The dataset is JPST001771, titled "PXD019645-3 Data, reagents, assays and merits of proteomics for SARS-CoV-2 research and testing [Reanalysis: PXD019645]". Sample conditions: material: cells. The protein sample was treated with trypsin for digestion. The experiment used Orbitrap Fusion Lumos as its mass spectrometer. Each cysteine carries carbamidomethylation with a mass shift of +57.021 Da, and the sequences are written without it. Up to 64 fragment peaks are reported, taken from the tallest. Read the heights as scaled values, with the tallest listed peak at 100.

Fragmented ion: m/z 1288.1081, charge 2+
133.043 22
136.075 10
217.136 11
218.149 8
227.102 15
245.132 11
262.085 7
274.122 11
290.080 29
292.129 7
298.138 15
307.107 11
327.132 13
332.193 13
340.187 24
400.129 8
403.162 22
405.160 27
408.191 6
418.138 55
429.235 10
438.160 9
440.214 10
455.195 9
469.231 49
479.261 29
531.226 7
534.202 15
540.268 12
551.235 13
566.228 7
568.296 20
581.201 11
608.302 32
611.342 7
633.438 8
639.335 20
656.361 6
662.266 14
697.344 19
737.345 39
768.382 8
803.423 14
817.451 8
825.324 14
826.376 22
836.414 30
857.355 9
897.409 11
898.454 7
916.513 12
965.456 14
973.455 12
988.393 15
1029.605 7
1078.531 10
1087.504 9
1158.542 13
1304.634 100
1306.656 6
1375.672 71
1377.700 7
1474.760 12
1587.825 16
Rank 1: MLCEQYYLVAPELEVEEFNAK
Reliability: 0.99
Alternative assignments: n/a
Modified residues: only the fixed ones
Intensity explained: 75%
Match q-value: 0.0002
Precursor neutral mass: 2574.202 Da
Order not shown by the fragments: M1-L2, L8-V9, P11-E12, A20-K21
Assigned peaks:
133.043 22 imm C(cam)
136.075 10 imm Y
217.136 11 a2
218.149 8 y2
227.102 15 PE internal
245.132 11 b2
262.085 7 CE-CO internal
274.122 11 LC internal
290.080 29 CE internal
292.129 7 QY internal
298.138 15 APE internal
307.107 11 unassigned
327.132 13 YY internal
332.193 13 y3
340.187 24 PEL internal
400.129 8 CEQ-H2O internal
403.162 22 LCE internal
405.160 27 b3
408.191 6 unassigned
418.138 55 CEQ internal
429.235 10 unassigned
438.160 9 unassigned
440.214 10 unassigned
455.195 9 QYY internal
469.231 49 PELE internal
479.261 29 y4
531.226 7 LCEQ internal
534.202 15 b4
540.268 12 unassigned
551.235 13 unassigned
566.228 7 unassigned
568.296 20 PELEV internal
581.201 11 CEQY internal
608.302 32 y5
611.342 7 unassigned
633.438 8 unassigned
639.335 20 unassigned
656.361 6 unassigned
662.266 14 b5
697.344 19 PELEVE internal
737.345 39 y6
768.382 8 unassigned
803.423 14 unassigned
817.451 8 unassigned
825.324 14 b6
826.376 22 unassigned
836.414 30 y7
857.355 9 unassigned
897.409 11 unassigned
898.454 7 unassigned
916.513 12 unassigned
965.456 14 y8
973.455 12 unassigned
988.393 15 b7
1029.605 7 unassigned
1078.531 10 y9
1087.504 9 unassigned
1158.542 13 unassigned
1304.634 100 y11
1306.656 6 unassigned
1375.672 71 y12
1377.700 7 unassigned
1474.760 12 unassigned
1587.825 16 y14